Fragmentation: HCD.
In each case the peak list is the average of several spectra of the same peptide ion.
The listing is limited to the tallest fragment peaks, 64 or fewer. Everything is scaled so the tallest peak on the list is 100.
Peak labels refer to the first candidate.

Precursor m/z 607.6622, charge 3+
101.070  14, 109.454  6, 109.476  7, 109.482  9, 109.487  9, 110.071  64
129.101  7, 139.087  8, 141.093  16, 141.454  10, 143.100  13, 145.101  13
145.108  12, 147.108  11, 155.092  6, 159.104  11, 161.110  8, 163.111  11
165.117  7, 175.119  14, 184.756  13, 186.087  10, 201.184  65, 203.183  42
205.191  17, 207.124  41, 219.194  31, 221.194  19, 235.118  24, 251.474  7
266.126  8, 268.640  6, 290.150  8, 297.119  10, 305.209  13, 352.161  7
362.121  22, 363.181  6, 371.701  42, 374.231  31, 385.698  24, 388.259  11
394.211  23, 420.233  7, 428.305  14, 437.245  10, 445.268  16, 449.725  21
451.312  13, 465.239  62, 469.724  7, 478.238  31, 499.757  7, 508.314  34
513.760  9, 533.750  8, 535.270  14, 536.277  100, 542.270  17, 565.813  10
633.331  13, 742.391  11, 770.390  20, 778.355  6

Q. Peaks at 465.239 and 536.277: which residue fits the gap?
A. For a gap of 71.038, the match is alanine (A), with residue mass 71.037.

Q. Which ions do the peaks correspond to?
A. 101.070 = imm Q; 110.071 = imm H; 186.087 = int. GAG; 305.209 = whole tag; 363.181 = int. PHQ; 385.698 = b4++; 437.245 = a1; 449.725 = b5++; 451.312 = y1; 465.239 = b1; 469.724 = b6-NH3++; 478.238 = b6++; 513.760 = b7++; 533.750 = b8-NH3++; 536.277 = b2; 542.270 = b8++; 633.331 = b3; 742.391 = a4; 770.390 = b4

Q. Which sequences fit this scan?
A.
#1 [iTRAQ8plex]-C[Carbamidomethyl]APHQGAGMVGK[iTRAQ8plex] | near certain, 99%

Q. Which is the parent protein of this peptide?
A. Plastocyanin minor isoform, chloroplastic (PETE, P11490), residues 156 to 167; it is shared, with other genes numbering 1.